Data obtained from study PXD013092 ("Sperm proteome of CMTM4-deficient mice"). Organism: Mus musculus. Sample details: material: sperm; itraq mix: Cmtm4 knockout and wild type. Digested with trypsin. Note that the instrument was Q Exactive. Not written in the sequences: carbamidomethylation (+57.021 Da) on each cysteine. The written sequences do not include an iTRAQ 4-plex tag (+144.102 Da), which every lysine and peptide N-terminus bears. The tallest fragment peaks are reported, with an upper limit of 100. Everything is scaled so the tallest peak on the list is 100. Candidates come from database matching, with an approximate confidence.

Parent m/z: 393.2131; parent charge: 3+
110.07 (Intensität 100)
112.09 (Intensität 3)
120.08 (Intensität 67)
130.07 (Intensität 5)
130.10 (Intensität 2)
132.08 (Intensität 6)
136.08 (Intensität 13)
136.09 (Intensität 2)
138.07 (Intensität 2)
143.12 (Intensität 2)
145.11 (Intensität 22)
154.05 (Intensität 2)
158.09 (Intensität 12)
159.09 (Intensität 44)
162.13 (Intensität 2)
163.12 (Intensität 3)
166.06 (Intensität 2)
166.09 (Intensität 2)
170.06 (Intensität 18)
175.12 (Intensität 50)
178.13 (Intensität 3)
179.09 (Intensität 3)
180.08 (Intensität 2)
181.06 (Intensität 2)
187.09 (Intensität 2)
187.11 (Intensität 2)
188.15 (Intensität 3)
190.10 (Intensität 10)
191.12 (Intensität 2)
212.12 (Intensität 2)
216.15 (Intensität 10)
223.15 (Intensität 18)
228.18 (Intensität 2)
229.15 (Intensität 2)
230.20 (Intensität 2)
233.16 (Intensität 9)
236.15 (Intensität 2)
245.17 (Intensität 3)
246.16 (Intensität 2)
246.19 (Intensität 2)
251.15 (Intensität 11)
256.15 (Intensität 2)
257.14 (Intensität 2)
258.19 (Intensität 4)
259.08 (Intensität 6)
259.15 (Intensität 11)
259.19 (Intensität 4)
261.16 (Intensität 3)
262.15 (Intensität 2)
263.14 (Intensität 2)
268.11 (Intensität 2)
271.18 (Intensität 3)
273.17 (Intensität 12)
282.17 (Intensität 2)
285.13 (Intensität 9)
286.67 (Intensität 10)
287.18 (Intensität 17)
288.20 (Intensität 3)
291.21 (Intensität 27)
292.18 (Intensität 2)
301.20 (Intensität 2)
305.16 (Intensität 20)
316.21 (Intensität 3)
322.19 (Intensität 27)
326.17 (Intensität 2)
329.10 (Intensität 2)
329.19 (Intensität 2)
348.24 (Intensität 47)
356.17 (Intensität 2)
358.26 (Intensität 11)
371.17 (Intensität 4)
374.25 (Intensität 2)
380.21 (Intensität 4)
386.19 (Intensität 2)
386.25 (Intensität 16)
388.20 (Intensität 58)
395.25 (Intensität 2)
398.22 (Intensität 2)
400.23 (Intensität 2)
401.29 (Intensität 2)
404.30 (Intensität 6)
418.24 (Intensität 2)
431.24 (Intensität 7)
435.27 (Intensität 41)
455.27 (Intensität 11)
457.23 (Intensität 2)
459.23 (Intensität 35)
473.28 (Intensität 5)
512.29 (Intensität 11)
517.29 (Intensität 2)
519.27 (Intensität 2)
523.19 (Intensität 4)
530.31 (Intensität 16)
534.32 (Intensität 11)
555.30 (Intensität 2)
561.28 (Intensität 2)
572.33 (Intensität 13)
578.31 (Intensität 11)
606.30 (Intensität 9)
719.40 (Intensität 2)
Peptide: QDAFHIFR - 99%
Theoretical neutral mass: 1176.6162 Da
Share of listed intensity explained: 58%
Bonds covered: 7 of 7
Protein match: Predicted gene 5134 (Gm5134, A0AAQ4VMT0)
Protein positions: 258-265
Organism: Mus musculus
Observed mass: 1176.617 Da
Stretches of unproven order: none
Peak identities:
- 110.07: Imm-H
- 120.08: Imm-F
- 388.20: b(2)
- 175.12: y(1)
- 435.27: y(3)
- 459.23: b(3)
- 322.19: y(2)
- 145.11: intact tag
- 305.16: y(2)-NH3
- 223.15: HI-CO internal
- 572.33: y(4)
- 158.09: y(1)-NH3
- 273.17: b(1)
- 578.31: a(4)
- 251.15: HI internal
- 286.67: y(4) 2+
- 233.16: IF-CO internal
- 606.30: b(4)
- 285.13: FH internal
- 431.24: a(3)
- 371.17: b(2)-NH3
- 261.16: IF internal
- 112.09: Imm-R-NH3
- 245.17: a(1)
- 257.14: FH-CO internal
- 398.22: FHI internal
- 418.24: y(3)-NH3
- 555.30: y(4)-NH3
- 719.40: y(5)
- 356.17: AFH internal